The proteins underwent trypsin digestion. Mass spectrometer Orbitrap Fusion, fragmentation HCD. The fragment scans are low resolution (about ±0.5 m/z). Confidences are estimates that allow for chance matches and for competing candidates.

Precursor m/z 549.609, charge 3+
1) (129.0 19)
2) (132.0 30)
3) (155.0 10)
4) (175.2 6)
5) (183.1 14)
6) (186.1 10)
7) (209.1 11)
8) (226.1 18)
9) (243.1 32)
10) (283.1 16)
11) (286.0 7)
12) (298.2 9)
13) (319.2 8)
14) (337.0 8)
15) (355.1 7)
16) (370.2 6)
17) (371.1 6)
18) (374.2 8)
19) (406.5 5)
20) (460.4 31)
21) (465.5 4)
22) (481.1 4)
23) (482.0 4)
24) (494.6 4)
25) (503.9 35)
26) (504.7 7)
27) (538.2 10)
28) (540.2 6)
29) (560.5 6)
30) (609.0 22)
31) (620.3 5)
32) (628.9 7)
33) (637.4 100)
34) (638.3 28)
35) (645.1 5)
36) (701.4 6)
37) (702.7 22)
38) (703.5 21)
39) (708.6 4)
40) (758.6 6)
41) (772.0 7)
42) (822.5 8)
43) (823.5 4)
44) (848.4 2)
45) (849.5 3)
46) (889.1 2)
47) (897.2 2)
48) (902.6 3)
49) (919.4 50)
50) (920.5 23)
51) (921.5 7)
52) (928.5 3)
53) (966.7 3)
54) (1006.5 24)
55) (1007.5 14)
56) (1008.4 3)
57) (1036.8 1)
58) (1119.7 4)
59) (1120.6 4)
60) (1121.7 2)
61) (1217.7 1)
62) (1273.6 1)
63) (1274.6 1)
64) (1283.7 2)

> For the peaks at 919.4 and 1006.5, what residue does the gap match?
The match is serine (S): gap 87.1, residue mass 87.0.

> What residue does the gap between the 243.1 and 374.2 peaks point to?
Subtraction gives 131.1, which matches the residue mass of methionine (M) (131.0).

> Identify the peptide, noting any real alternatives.
NQMGPISPGKPMFSR, 0.99

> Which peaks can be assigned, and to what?
637.4: y5 or y12++ | 919.4: y8 | 503.9: y9++ | 243.1: b2 | 460.4: y8++ | 1006.5: y9 | 920.5: y8 M+1 | 702.7: y13++ | 609.0: y11++ | 226.1: b2-NH3 | 1007.5: y9 M+1 | 319.2: y5++ | 822.5: y7 | 374.2: b3 | 175.2: y1 | 540.2: y4 | 560.5: y10++ | 1119.7: y10 | 823.5: y7 M+1 | 1120.6: y10 M+1 | 1273.6: y12

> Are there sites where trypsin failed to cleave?
Missed sites: 0.

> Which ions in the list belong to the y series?
y1, y4, y5, y7, y8, y9, y10, y11, y12 and y13.

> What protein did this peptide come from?
Constitutive coactivator of PPAR-gamma-like protein 2 (Fam120c, Q8C3F2), residues 430 to 444.